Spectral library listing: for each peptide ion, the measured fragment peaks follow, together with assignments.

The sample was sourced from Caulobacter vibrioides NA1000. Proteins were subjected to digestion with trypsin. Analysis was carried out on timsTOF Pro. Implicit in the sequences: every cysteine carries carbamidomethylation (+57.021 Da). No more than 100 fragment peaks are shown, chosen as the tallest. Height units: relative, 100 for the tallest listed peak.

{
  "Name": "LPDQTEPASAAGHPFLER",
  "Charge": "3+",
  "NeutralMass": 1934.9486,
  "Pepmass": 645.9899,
  "peaks": [
  {"x": 200.056, "intensity": 8},
  {"x": 244.095, "intensity": 4},
  {"x": 244.165, "intensity": 4},
  {"x": 302.132, "intensity": 4},
  {"x": 315.128, "intensity": 4},
  {"x": 325.186, "intensity": 4},
  {"x": 326.163, "intensity": 4},
  {"x": 326.175, "intensity": 4, "annotation": "b3"},
  {"x": 327.132, "intensity": 7},
  {"x": 327.199, "intensity": 5},
  {"x": 328.114, "intensity": 4},
  {"x": 340.113, "intensity": 3},
  {"x": 366.179, "intensity": 5},
  {"x": 386.196, "intensity": 5},
  {"x": 404.675, "intensity": 5},
  {"x": 407.189, "intensity": 4},
  {"x": 420.152, "intensity": 3},
  {"x": 427.237, "intensity": 7},
  {"x": 428.227, "intensity": 4, "annotation": "y7(2+)"},
  {"x": 454.234, "intensity": 7, "annotation": "b4"},
  {"x": 455.230, "intensity": 5, "annotation": "y8-NH3(2+)"},
  {"x": 456.242, "intensity": 3},
  {"x": 463.744, "intensity": 4, "annotation": "y8(2+)"},
  {"x": 464.246, "intensity": 5},
  {"x": 464.488, "intensity": 4},
  {"x": 475.217, "intensity": 6},
  {"x": 496.288, "intensity": 5},
  {"x": 496.733, "intensity": 4},
  {"x": 498.216, "intensity": 4},
  {"x": 499.264, "intensity": 10, "annotation": "y9(2+)"},
  {"x": 501.286, "intensity": 4},
  {"x": 506.782, "intensity": 5},
  {"x": 515.125, "intensity": 4},
  {"x": 518.195, "intensity": 4},
  {"x": 527.217, "intensity": 4},
  {"x": 532.261, "intensity": 5},
  {"x": 538.269, "intensity": 5},
  {"x": 549.273, "intensity": 5},
  {"x": 568.759, "intensity": 4},
  {"x": 571.228, "intensity": 4},
  {"x": 571.292, "intensity": 4},
  {"x": 572.280, "intensity": 5},
  {"x": 574.707, "intensity": 5},
  {"x": 576.280, "intensity": 6},
  {"x": 581.755, "intensity": 7},
  {"x": 583.801, "intensity": 4},
  {"x": 592.279, "intensity": 3},
  {"x": 594.265, "intensity": 4},
  {"x": 597.295, "intensity": 5},
  {"x": 602.306, "intensity": 4},
  {"x": 602.959, "intensity": 5},
  {"x": 609.568, "intensity": 4},
  {"x": 614.797, "intensity": 7},
  {"x": 627.815, "intensity": 3},
  {"x": 630.317, "intensity": 6},
  {"x": 630.985, "intensity": 5},
  {"x": 631.654, "intensity": 4},
  {"x": 633.992, "intensity": 4},
  {"x": 639.983, "intensity": 4, "annotation": "p-H2O(3+)"},
  {"x": 641.791, "intensity": 4},
  {"x": 644.349, "intensity": 4, "annotation": "y5-NH3"},
  {"x": 657.357, "intensity": 3},
  {"x": 661.365, "intensity": 55, "annotation": "y5"},
  {"x": 663.799, "intensity": 7},
  {"x": 671.840, "intensity": 4},
  {"x": 678.283, "intensity": 4},
  {"x": 684.319, "intensity": 5, "annotation": "b6"},
  {"x": 685.312, "intensity": 4},
  {"x": 686.344, "intensity": 4},
  {"x": 687.315, "intensity": 5},
  {"x": 689.663, "intensity": 4},
  {"x": 691.348, "intensity": 8, "annotation": "y13(2+)"},
  {"x": 692.848, "intensity": 4},
  {"x": 704.324, "intensity": 5},
  {"x": 728.669, "intensity": 4},
  {"x": 772.454, "intensity": 13},
  {"x": 797.359, "intensity": 3},
  {"x": 798.431, "intensity": 5, "annotation": "y6"},
  {"x": 815.445, "intensity": 4},
  {"x": 842.488, "intensity": 3},
  {"x": 847.414, "intensity": 5},
  {"x": 855.427, "intensity": 9},
  {"x": 868.386, "intensity": 4},
  {"x": 878.396, "intensity": 4},
  {"x": 882.895, "intensity": 8},
  {"x": 921.426, "intensity": 4, "annotation": "b9-H2O"},
  {"x": 926.485, "intensity": 8, "annotation": "y8"},
  {"x": 927.490, "intensity": 12},
  {"x": 936.495, "intensity": 5},
  {"x": 1010.479, "intensity": 9, "annotation": "b10"},
  {"x": 1138.535, "intensity": 8, "annotation": "b12"},
  {"x": 1252.638, "intensity": 43, "annotation": "y12"},
  {"x": 1274.600, "intensity": 11},
  {"x": 1291.732, "intensity": 23},
  {"x": 1482.717, "intensity": 14, "annotation": "y14"},
  {"x": 1482.753, "intensity": 13},
  {"x": 1610.796, "intensity": 13, "annotation": "y15"},
  {"x": 1725.806, "intensity": 22, "annotation": "y16"},
  {"x": 1822.876, "intensity": 94, "annotation": "y17"},
  {"x": 1936.957, "intensity": 100}
]
}
Match confidence: 99%

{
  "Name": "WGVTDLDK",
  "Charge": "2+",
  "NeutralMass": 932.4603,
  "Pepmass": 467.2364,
  "peaks": [
  {"x": 224.114, "intensity": 3},
  {"x": 227.082, "intensity": 3},
  {"x": 244.130, "intensity": 3, "annotation": "y2-H2O"},
  {"x": 254.102, "intensity": 4},
  {"x": 255.158, "intensity": 5},
  {"x": 262.141, "intensity": 4, "annotation": "y2"},
  {"x": 270.110, "intensity": 3},
  {"x": 280.206, "intensity": 3},
  {"x": 286.146, "intensity": 3},
  {"x": 295.021, "intensity": 4},
  {"x": 297.403, "intensity": 3},
  {"x": 298.143, "intensity": 4},
  {"x": 302.176, "intensity": 5},
  {"x": 315.167, "intensity": 4},
  {"x": 326.158, "intensity": 3},
  {"x": 330.168, "intensity": 4, "annotation": "internal TDL"},
  {"x": 332.785, "intensity": 3},
  {"x": 339.217, "intensity": 3},
  {"x": 339.448, "intensity": 4},
  {"x": 349.759, "intensity": 3},
  {"x": 353.224, "intensity": 4},
  {"x": 358.211, "intensity": 4},
  {"x": 358.937, "intensity": 3},
  {"x": 366.679, "intensity": 5},
  {"x": 370.163, "intensity": 4},
  {"x": 373.168, "intensity": 6},
  {"x": 375.227, "intensity": 6, "annotation": "y3"},
  {"x": 387.192, "intensity": 3},
  {"x": 391.379, "intensity": 4},
  {"x": 398.624, "intensity": 3},
  {"x": 399.209, "intensity": 4},
  {"x": 400.234, "intensity": 3},
  {"x": 411.897, "intensity": 4},
  {"x": 413.807, "intensity": 66},
  {"x": 427.194, "intensity": 6},
  {"x": 428.686, "intensity": 5},
  {"x": 429.214, "intensity": 3},
  {"x": 431.821, "intensity": 5},
  {"x": 442.174, "intensity": 4},
  {"x": 442.227, "intensity": 5},
  {"x": 444.244, "intensity": 3},
  {"x": 445.727, "intensity": 4},
  {"x": 458.196, "intensity": 3},
  {"x": 458.240, "intensity": 3, "annotation": "p-H2O(2+)"},
  {"x": 459.250, "intensity": 6},
  {"x": 460.201, "intensity": 3},
  {"x": 470.198, "intensity": 3},
  {"x": 471.249, "intensity": 3},
  {"x": 482.257, "intensity": 4},
  {"x": 485.207, "intensity": 5},
  {"x": 487.257, "intensity": 3},
  {"x": 490.259, "intensity": 13, "annotation": "y4"},
  {"x": 495.731, "intensity": 3},
  {"x": 497.220, "intensity": 3},
  {"x": 500.212, "intensity": 3},
  {"x": 501.204, "intensity": 3},
  {"x": 508.291, "intensity": 3},
  {"x": 509.584, "intensity": 4},
  {"x": 522.273, "intensity": 3},
  {"x": 524.223, "intensity": 6},
  {"x": 542.229, "intensity": 7},
  {"x": 542.311, "intensity": 3},
  {"x": 545.261, "intensity": 3},
  {"x": 547.281, "intensity": 3},
  {"x": 554.276, "intensity": 3},
  {"x": 558.264, "intensity": 3},
  {"x": 567.246, "intensity": 3},
  {"x": 573.258, "intensity": 3},
  {"x": 573.288, "intensity": 6, "annotation": "y5-H2O"},
  {"x": 591.298, "intensity": 46, "annotation": "y5"},
  {"x": 599.244, "intensity": 4},
  {"x": 601.285, "intensity": 3},
  {"x": 603.274, "intensity": 3},
  {"x": 618.297, "intensity": 3},
  {"x": 619.314, "intensity": 3},
  {"x": 635.324, "intensity": 3},
  {"x": 641.293, "intensity": 3},
  {"x": 655.324, "intensity": 3},
  {"x": 672.415, "intensity": 5},
  {"x": 687.295, "intensity": 5},
  {"x": 690.365, "intensity": 20, "annotation": "y6"},
  {"x": 693.356, "intensity": 3},
  {"x": 715.360, "intensity": 3},
  {"x": 716.372, "intensity": 5},
  {"x": 725.702, "intensity": 3},
  {"x": 729.372, "intensity": 13, "annotation": "y7-H2O"},
  {"x": 735.349, "intensity": 3},
  {"x": 738.327, "intensity": 3},
  {"x": 741.334, "intensity": 3},
  {"x": 747.386, "intensity": 100, "annotation": "y7"},
  {"x": 757.363, "intensity": 3},
  {"x": 766.884, "intensity": 3},
  {"x": 785.370, "intensity": 6},
  {"x": 802.386, "intensity": 6},
  {"x": 815.388, "intensity": 4},
  {"x": 817.358, "intensity": 3},
  {"x": 817.385, "intensity": 19},
  {"x": 823.386, "intensity": 3},
  {"x": 838.417, "intensity": 3},
  {"x": 916.444, "intensity": 70}
]
}
Match confidence: 99%